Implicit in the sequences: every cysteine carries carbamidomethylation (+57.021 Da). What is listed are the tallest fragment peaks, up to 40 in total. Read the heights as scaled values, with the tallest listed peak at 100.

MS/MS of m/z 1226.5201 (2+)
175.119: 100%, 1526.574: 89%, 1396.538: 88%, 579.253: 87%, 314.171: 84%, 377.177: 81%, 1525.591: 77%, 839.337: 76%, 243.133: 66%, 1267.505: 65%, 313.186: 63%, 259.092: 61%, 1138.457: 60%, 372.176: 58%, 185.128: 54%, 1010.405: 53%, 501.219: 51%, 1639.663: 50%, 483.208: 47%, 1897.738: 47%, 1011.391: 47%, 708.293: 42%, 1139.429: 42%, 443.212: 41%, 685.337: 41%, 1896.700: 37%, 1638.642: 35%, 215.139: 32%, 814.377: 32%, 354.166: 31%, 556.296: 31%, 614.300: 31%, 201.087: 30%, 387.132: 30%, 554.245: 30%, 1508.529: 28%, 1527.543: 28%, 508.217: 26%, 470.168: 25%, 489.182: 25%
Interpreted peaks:
- y1, 175.119
- b2, 185.128
- AQ(+0.98) internal, 201.087
- Q(+0.98)L-CO internal, 215.139
- Q(+0.98)L internal, 243.133
- EE internal, 259.092
- b3, 314.171
- Q(+0.98)LE-H2O internal, 354.166
- Q(+0.98)LE internal, 372.176
- y3, 377.177
- AQ(+0.98)LE internal, 443.212
- Q(+0.98)LEE internal, 501.219
- y4, 508.217
- b5, 556.296
- y5, 579.253
- b6, 685.337
- y6, 708.293
- b7, 814.377
- y7, 839.337
- y9, 1010.405
- y10, 1138.457
- y11, 1267.505
- y12, 1396.538
- y13, 1525.591
Proposed peptides:
* IAQ(+0.98)LEEELEEEQGNMEAMSDR: 0.90
Formula: C98H158N26O43S2
Calculated monoisotopic mass: 2451.0418 Da
Matched intensity: 68%
Backbone bonds with an ion: 16 of 20
Source protein: Myosin-11 (MYH11, P35749)
Observed mass: 2451.026 Da
Order not fixed by the main ion series: I1-A2, L4-E5, G13-N14, S19-D20

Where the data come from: Species sampled: Homo sapiens. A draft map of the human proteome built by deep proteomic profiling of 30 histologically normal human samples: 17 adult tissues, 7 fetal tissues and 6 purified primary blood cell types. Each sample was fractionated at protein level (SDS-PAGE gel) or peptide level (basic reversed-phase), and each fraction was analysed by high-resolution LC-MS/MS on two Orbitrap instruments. Sample conditions: clinical group: histologically normal; time: adult; material: prostate; extract: basic reversed-phase peptide fractionation; method: basic reversed-phase fractionation, LTQ Orbitrap Elite; fraction: 14. The peptides result from digestion with trypsin. The method of fragmentation was HCD.